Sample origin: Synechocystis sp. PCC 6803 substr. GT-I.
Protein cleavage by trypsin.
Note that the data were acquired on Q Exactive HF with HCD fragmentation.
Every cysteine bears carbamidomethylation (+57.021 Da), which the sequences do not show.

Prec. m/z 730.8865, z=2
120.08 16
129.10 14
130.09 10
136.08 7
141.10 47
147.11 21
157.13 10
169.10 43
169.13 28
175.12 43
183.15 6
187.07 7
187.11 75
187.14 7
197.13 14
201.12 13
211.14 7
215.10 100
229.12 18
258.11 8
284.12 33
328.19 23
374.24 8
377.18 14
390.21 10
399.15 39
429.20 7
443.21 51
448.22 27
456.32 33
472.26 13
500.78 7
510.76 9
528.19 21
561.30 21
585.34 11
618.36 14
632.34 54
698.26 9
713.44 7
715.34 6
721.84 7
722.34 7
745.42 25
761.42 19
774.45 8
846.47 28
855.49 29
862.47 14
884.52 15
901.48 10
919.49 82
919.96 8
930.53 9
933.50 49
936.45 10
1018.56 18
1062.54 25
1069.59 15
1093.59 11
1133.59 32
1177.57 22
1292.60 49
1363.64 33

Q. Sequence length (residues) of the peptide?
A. Number of residues: 14.

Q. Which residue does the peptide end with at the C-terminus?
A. Lysine, written K.

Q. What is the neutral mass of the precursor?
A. 1459.758 Da, the result of (m/z minus 1.00728) times 2.

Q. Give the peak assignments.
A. 215.10 -> b2, 919.49 -> y9, 187.11 -> a2, 443.21 -> b4, 456.32 -> y4, 1133.59 -> y11, 855.49 -> y9-CH4SO, 328.19 -> b3, 147.11 -> y1, 761.42 -> y7, 1018.56 -> y10, 1069.59 -> y11-CH4SO, 862.47 -> y8, 129.10 -> y1-H2O, 130.09 -> y1-NH3, 901.48 -> y9-H2O, 500.78 -> y10-H2O++

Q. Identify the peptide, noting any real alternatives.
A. DVIDVGTGM[Oxidation]TPLVK
ID confidence: 99%

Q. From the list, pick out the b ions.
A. b2, b3 and b4.

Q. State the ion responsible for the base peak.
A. m/z 215.10 is due to b2, that is, the first 2 residues (DV), charge 1+.

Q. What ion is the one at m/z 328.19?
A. m/z 328.19 = b3; the first 3 residues (DVI), charge 1+.

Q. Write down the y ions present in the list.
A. y1, y4, y7, y8, y9, y10 and y11.